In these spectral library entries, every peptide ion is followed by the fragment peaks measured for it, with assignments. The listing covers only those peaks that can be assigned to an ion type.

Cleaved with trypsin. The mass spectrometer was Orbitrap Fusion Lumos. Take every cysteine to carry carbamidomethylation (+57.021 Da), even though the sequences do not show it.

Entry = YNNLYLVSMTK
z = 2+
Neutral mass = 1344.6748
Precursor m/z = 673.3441
  Ion m/z     int % annotation
 129.1021        50    y1-H2O
 130.0862        14    y1-NH3
 136.0757       100 Y immonium
 147.1128        33        y1
 185.1650        14 internal LV-CO
 200.1395        12 internal NL-CO
 213.1599        12 internal LV
 228.1348        10 internal NL
 248.1607        18        y2
 249.1602        11 internal LY-CO
 261.0877        13    b2-NH3
 277.1566        12 internal LY
 278.1141        46        b2
 375.1309        13    b3-NH3
 379.2021        10        y3
 391.1989        10 internal NLY
 392.1572        21        b3
 466.2336        46        y4
 565.3024        25        y5
 678.3859        35        y6
 841.4484        54        y7
 954.5312        17        y8
Probability: 0.99

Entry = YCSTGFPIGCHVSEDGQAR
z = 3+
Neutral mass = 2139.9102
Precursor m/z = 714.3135
  Ion m/z     int % annotation
 175.1186        45        y1
 324.1016        46        b2
 431.2362        67        y4
 608.2637        34   y11(2+)
 664.8056        15   y12(2+)
 675.3140        18        y6
 762.3374       100        y7
 786.8676        15   y14(2+)
 787.3697        21 y14(2+) isotope
 861.4054        52        y8
 909.4143        25   y17(2+)
 909.9193        37 y17(2+) isotope
 998.4663        33        y9
1158.5059        15       y10
1215.5187        62       y11
1328.5980        25       y12
1425.6526        53       y13
Probability: 0.99

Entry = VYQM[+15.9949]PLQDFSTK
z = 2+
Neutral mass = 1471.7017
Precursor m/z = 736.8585
  Ion m/z     int % annotation
 129.1018        25    y1-H2O
 136.0753        37 Y immonium
 147.1124        16        y1
 235.1439        36        a2
 263.1384        11        b2
 335.1927        11        y3
 391.1977        23        b3
 454.2295        12 internal PLQD
 468.2428         8    y8(2+)
 482.2597        13        y4
 596.7865        13 y10-H2O(2+)
 597.2891        14        y5
 704.8590         9 p-CH4SO(2+)
 725.3463        13        y6
 935.4824       100        y8
1018.5160        15  y9-CH4SO
1082.5179        17        y9
1193.5531         9   y10-NH3
Probability: 0.99

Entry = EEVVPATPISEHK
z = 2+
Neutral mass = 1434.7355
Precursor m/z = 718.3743
  Ion m/z     int % annotation
 129.1020        48    y1-H2O
 130.0858        12    y1-NH3
 147.1127        20        y1
 201.1230         9 internal IS
 241.0824        12    b2-H2O
 259.0927        53        b2
 340.1523        16    b3-H2O
 358.1609        43        b3
 710.3864        30        y6
 811.4349        10        y7
 961.5211         8    y9-H2O
 979.5252       100        y9
Probability: 0.99